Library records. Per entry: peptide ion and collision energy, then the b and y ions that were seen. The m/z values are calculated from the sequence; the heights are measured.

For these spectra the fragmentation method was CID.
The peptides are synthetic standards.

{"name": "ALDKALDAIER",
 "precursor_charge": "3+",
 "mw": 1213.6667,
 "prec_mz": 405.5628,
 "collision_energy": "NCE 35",
 "data": {"152.584": [1, "y2^2"], "175.119": [1, "y1"], "185.128": [11, "b2"], "209.126": [3, "y3^2"], "244.645": [4, "y4^2"], "250.147": [1, "b5^2"], "300.155": [1, "b3"], "302.158": [3, "y5^2"], "304.162": [17, "y2"], "306.689": [2, "b6^2"], "358.701": [1, "y6^2"], "364.203": [7, "b7^2"], "394.219": [1, "y7^2"], "399.721": [3, "b8^2"], "417.246": [11, "y3"], "428.250": [1, "b4"], "456.263": [3, "b9^2"], "458.267": [2, "y8^2"], "488.283": [5, "y4"], "499.287": [1, "b5"], "515.780": [100, "y9^2"], "520.785": [1, "b10^2"], "572.322": [7, "y10^2"], "603.310": [4, "y5"], "612.372": [3, "b6"], "716.394": [1, "y6"], "727.398": [4, "b7"], "787.431": [1, "y7"], "798.436": [6, "b8"], "911.520": [1, "b9"]}}

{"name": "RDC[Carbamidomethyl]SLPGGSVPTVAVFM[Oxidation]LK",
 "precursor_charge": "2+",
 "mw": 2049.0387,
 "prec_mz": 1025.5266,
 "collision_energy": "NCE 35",
 "data": {"407.232": [10, "y3"], "432.166": [4, "b3"], "511.291": [3, "y9^2"], "515.243": [4, "b10^2"], "519.198": [10, "b4"], "554.301": [27, "y4"], "604.341": [29, "y11^2"], "614.293": [8, "b12^2"], "632.282": [72, "b5"], "653.369": [20, "y5"], "661.363": [4, "y13^2"], "663.827": [12, "b13^2"], "699.346": [19, "b14^2"], "709.889": [5, "y14^2"], "724.406": [26, "y6"], "729.335": [14, "b6"], "748.880": [16, "b15^2"], "766.431": [9, "y15^2"], "786.356": [9, "b7"], "822.414": [24, "b16^2"], "823.475": [15, "y7"], "843.378": [25, "b8"], "889.963": [24, "y17^2"], "895.932": [22, "b17^2"], "924.522": [20, "y8"], "930.410": [48, "b9"], "952.474": [57, "b18^2"], "1029.478": [35, "b10"], "1120.643": [17, "y10"], "1126.531": [9, "b11"], "1207.676": [7, "y11"], "1227.579": [35, "b12"], "1264.697": [12, "y12"], "1321.718": [5, "y13"], "1326.647": [55, "b13"], "1397.684": [47, "b14"], "1418.771": [56, "y14"], "1496.753": [100, "b15"], "1531.855": [6, "y15"], "1618.887": [5, "y16"], "1643.821": [37, "b16"], "1778.918": [13, "y17"], "1893.945": [1, "y18"], "1903.940": [7, "b18"]}}

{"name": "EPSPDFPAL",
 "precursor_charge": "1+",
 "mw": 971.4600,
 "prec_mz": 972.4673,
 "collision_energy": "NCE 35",
 "data": {"300.192": [100, "y3"], "314.135": [16, "b3"], "411.187": [3, "b4"], "447.260": [71, "y4"], "526.214": [14, "b5"], "659.340": [77, "y6"], "673.283": [75, "b6"], "746.372": [54, "y7"], "770.336": [6, "b7"], "841.373": [52, "b8"], "843.425": [2, "y8"]}}

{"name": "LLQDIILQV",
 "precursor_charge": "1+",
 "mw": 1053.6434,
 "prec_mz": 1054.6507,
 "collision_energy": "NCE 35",
 "data": {"355.234": [3, "b3"], "359.229": [1, "y3"], "470.261": [12, "b4"], "472.313": [1, "y4"], "583.345": [34, "b5"], "585.397": [3, "y5"], "696.429": [84, "b6"], "700.424": [2, "y6"], "809.513": [92, "b7"], "828.483": [4, "y7"], "937.572": [100, "b8"], "941.567": [1, "y8"]}}

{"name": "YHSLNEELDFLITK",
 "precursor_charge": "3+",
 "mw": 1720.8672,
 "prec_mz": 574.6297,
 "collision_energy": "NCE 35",
 "data": {"181.126": [1, "y3^2"], "248.160": [17, "y2"], "251.126": [1, "b4^2"], "301.130": [1, "b2"], "308.148": [1, "b5^2"], "311.202": [2, "y5^2"], "361.245": [19, "y3"], "368.716": [4, "y6^2"], "372.669": [6, "b6^2"], "388.162": [1, "b3"], "425.258": [17, "y7^2"], "437.190": [46, "b7^2"], "474.329": [11, "y4"], "489.779": [4, "y8^2"], "493.733": [93, "b8^2"], "501.246": [2, "b4"], "551.246": [33, "b9^2"], "554.300": [5, "y9^2"], "611.322": [2, "y10^2"], "615.289": [8, "b5"], "621.397": [29, "y5"], "624.780": [10, "b10^2"], "667.864": [3, "y11^2"], "681.322": [37, "b11^2"], "711.380": [1, "y12^2"], "736.424": [100, "y6"], "737.864": [66, "b12^2"], "744.331": [9, "b6"], "779.909": [8, "y13^2"], "788.388": [13, "b13^2"], "849.508": [42, "y7"], "873.374": [29, "b7"], "978.551": [5, "y8"], "986.458": [2, "b8"], "1101.485": [1, "b9"], "1107.593": [1, "y9"], "1221.636": [1, "y10"], "1248.553": [1, "b10"], "1361.637": [1, "b11"]}}

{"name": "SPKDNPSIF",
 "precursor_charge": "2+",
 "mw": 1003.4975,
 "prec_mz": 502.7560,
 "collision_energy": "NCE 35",
 "data": {"166.086": [24, "y1"], "185.092": [1, "b2"], "214.611": [1, "b4^2"], "279.170": [27, "y2"], "313.187": [2, "b3"], "320.158": [1, "b6^2"], "363.674": [28, "b7^2"], "366.202": [1, "y3"], "410.714": [2, "y7^2"], "420.217": [100, "b8^2"], "428.214": [4, "b4"], "459.240": [3, "y8^2"], "463.255": [14, "y4"], "542.257": [17, "b5"], "577.298": [1, "y5"], "639.310": [3, "b6"], "692.325": [1, "y6"], "726.342": [83, "b7"], "820.420": [3, "y7"], "839.426": [79, "b8"], "917.473": [1, "y8"]}}

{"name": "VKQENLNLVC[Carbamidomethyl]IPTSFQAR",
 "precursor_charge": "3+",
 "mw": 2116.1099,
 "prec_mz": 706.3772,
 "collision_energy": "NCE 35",
 "data": {"228.171": [1, "b2"], "243.140": [2, "b4^2"], "246.156": [2, "y2"], "261.145": [1, "y4^2"], "300.161": [1, "b5^2"], "355.185": [1, "y6^2"], "356.229": [1, "b3"], "374.215": [3, "y3"], "403.711": [27, "y7^2"], "460.253": [7, "y8^2"], "470.267": [3, "b8^2"], "485.272": [1, "b4"], "519.801": [6, "b9^2"], "521.283": [7, "y4"], "540.269": [5, "y9^2"], "589.803": [3, "y10^2"], "599.816": [20, "b10^2"], "608.315": [9, "y5"], "646.345": [1, "y11^2"], "656.358": [55, "b11^2"], "712.399": [2, "b6"], "755.408": [2, "b13^2"], "798.924": [3, "b14^2"], "806.416": [100, "y7"], "816.930": [1, "y14^2"], "826.442": [2, "b7"], "872.459": [2, "b15^2"], "919.500": [8, "y8"], "936.488": [1, "b16^2"], "939.526": [5, "b8"], "972.006": [2, "b17^2"], "1009.528": [1, "y17^2"], "1038.594": [7, "b9"], "1079.530": [18, "y9"], "1178.599": [1, "y10"], "1198.625": [4, "b10"], "1311.709": [12, "b11"]}}

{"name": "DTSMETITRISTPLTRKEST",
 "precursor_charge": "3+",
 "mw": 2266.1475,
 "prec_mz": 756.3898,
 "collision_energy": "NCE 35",
 "data": {"217.082": [2, "b2"], "304.114": [3, "b3"], "336.140": [1, "y3"], "361.196": [1, "y6^2"], "435.154": [3, "b4"], "464.235": [2, "y4"], "466.264": [39, "y8^2"], "516.788": [6, "y9^2"], "518.242": [7, "b9^2"], "560.304": [8, "y10^2"], "564.197": [6, "b5"], "574.784": [1, "b10^2"], "616.846": [5, "y11^2"], "618.300": [5, "b11^2"], "620.336": [11, "y5"], "665.245": [4, "b6"], "668.824": [3, "b12^2"], "694.896": [15, "y12^2"], "721.384": [13, "y6"], "745.420": [15, "y13^2"], "778.329": [2, "b7"], "801.962": [35, "y14^2"], "824.417": [1, "b15^2"], "834.468": [13, "y7"], "852.486": [90, "y15^2"], "879.376": [2, "b8"], "902.467": [8, "b16^2"], "917.007": [100, "y16^2"], "931.521": [71, "y8"], "966.515": [18, "b17^2"], "982.528": [55, "y17^2"], "1026.044": [98, "y18^2"], "1031.036": [8, "b18^2"], "1032.568": [17, "y9"], "1035.478": [7, "b9"], "1074.552": [2, "b19^2"], "1076.568": [1, "y19^2"], "1119.600": [16, "y10"], "1148.562": [4, "b10"], "1232.684": [4, "y11"], "1235.594": [5, "b11"], "1336.641": [13, "b12"], "1388.786": [1, "y12"], "1546.778": [1, "b14"], "1647.826": [1, "b15"]}}

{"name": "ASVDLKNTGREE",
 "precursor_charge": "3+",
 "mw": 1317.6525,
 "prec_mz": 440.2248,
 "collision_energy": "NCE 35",
 "data": {"148.060": [1, "y1"], "159.076": [8, "b2"], "217.106": [1, "y3^2"], "245.616": [1, "y4^2"], "258.145": [1, "b3"], "277.103": [1, "y2"], "296.140": [1, "y5^2"], "307.679": [1, "b6^2"], "353.162": [2, "y6^2"], "364.701": [1, "b7^2"], "373.172": [4, "b4"], "415.224": [2, "b8^2"], "417.209": [4, "y7^2"], "433.204": [1, "y3"], "473.751": [12, "y8^2"], "486.256": [1, "b5"], "490.226": [5, "y4"], "531.265": [35, "y9^2"], "580.799": [100, "y10^2"], "586.307": [3, "b11^2"], "591.273": [1, "y5"], "614.351": [1, "b6"], "624.315": [13, "y11^2"], "705.316": [1, "y6"], "728.394": [1, "b7"], "829.441": [1, "b8"], "833.411": [1, "y7"], "1042.564": [1, "b10"]}}

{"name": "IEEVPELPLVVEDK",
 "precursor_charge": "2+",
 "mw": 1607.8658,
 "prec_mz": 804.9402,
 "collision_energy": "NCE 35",
 "data": {"243.134": [4, "b2"], "262.140": [1, "y2"], "372.177": [12, "b3"], "391.182": [1, "y3"], "400.232": [1, "y7^2"], "471.245": [23, "b4"], "490.251": [4, "y4"], "521.295": [1, "y9^2"], "568.298": [1, "b5"], "569.821": [6, "y10^2"], "589.319": [1, "y5"], "619.356": [2, "y11^2"], "683.877": [1, "y12^2"], "697.340": [1, "b6"], "702.403": [1, "y6"], "748.398": [1, "y13^2"], "799.456": [1, "y7"], "907.477": [1, "b8"], "912.540": [2, "y8"], "1020.561": [1, "b9"], "1041.583": [2, "y9"], "1119.630": [4, "b10"], "1138.635": [100, "y10"], "1218.698": [3, "b11"], "1237.704": [4, "y11"], "1347.741": [1, "b12"], "1366.746": [3, "y12"], "1462.768": [1, "b13"], "1495.789": [1, "y13"]}}

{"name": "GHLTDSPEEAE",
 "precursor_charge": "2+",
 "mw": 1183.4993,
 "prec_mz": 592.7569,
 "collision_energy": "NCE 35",
 "data": {"195.088": [1, "b2"], "219.098": [12, "y2"], "308.172": [1, "b3"], "348.140": [3, "y3"], "354.669": [1, "b7^2"], "409.219": [2, "b4"], "419.190": [1, "b8^2"], "477.183": [1, "y4"], "483.712": [20, "b9^2"], "519.230": [100, "b10^2"], "524.246": [10, "b5"], "574.235": [24, "y5"], "611.278": [22, "b6"], "661.268": [9, "y6"], "708.331": [1, "b7"], "776.294": [2, "y7"], "837.374": [14, "b8"], "877.342": [2, "y8"], "966.416": [46, "b9"], "990.426": [1, "y9"], "1037.453": [42, "b10"], "1127.485": [1, "y10"]}}